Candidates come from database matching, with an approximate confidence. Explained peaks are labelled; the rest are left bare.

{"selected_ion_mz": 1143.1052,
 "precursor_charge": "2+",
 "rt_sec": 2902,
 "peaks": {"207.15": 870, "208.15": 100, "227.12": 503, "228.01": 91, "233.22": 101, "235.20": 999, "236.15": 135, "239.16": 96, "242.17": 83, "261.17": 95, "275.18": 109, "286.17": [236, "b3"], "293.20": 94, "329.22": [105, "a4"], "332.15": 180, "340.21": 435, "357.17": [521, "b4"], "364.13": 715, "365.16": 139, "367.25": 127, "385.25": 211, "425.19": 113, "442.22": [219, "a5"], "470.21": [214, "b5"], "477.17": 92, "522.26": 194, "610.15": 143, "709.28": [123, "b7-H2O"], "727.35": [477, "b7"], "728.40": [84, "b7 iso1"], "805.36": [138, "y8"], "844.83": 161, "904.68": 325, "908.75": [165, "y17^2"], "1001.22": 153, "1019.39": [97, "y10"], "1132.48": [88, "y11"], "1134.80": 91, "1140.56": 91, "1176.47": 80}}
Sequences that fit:
1. GIDALKEPESLLDVGNSGTTIR: good, 90%
Theoretical neutral mass: 2284.1911 Da
Bond coverage: 7 of 21
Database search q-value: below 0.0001
Protein match: 3-phosphoshikimate 1-carboxyvinyltransferase (aroA, P20691)
Location: 74-95
Residues whose order the peaks leave open: G1-D3, K6-E7, P8-L11, D13-V14, G15-R22

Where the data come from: The sample material stems from Bacillus subtilis subsp. subtilis NCIB 3610 = ATCC 6051 = DSM 10. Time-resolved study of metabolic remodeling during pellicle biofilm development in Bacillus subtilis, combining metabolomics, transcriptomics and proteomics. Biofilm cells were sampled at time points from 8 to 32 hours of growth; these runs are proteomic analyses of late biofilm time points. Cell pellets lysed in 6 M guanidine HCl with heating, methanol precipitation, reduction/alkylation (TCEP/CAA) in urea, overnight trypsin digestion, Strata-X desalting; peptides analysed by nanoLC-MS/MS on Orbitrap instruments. Experimental condition: strain: NCIB 3610; material: pellicle biofilm cells; time: 28 h. The protease here was trypsin. Fragmentation mode: HCD. Low-resolution MS/MS; allow 0.5 m/z on fragment masses.